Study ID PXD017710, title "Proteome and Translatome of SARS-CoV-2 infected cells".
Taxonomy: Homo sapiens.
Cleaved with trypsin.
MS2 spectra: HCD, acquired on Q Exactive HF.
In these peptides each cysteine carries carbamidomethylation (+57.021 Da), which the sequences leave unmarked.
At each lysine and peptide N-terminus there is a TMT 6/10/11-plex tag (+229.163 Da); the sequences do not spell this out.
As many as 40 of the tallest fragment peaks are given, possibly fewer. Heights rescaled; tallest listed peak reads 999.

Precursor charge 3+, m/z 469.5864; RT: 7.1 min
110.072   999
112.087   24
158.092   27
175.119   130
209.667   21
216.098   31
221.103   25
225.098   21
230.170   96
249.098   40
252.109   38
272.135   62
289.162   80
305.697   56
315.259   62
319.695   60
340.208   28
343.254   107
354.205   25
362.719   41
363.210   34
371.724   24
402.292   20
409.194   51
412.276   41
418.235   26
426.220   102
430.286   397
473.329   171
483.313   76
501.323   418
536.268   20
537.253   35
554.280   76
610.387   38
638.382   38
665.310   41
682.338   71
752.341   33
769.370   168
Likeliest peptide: ISAHSQQHNR (very strong, 99%)
Molecular formula: C55[13C]4H96N21[15N]O18; Bonds covered: 9 of 9; Species: Homo sapiens; Residues the ladder does not order: none
Assignments: 110.072 = immonium H, 112.087 = immonium R-NH3, 158.092 = y1-NH3, 175.119 = y1, 216.098 = int SQ, 225.098 = int HS, 230.170 = tag ion, 252.109 = int HN, 272.135 = y2-NH3, 289.162 = y2, 315.259 = a1, 319.695 = b4²⁺, 343.254 = b1, 354.205 = b5-H2O²⁺, 363.210 = b5²⁺, 402.292 = a2, 409.194 = y3-NH3, 412.276 = b2-H2O, 418.235 = b6-H2O²⁺, 426.220 = y3, 430.286 = b2, 473.329 = a3, 483.313 = b3-H2O, 501.323 = b3, 536.268 = y4-H2O, 537.253 = y4-NH3, 554.280 = y4, 610.387 = a4, 638.382 = b4, 665.310 = y5-NH3, 682.338 = y5, 752.341 = y6-NH3, 769.370 = y6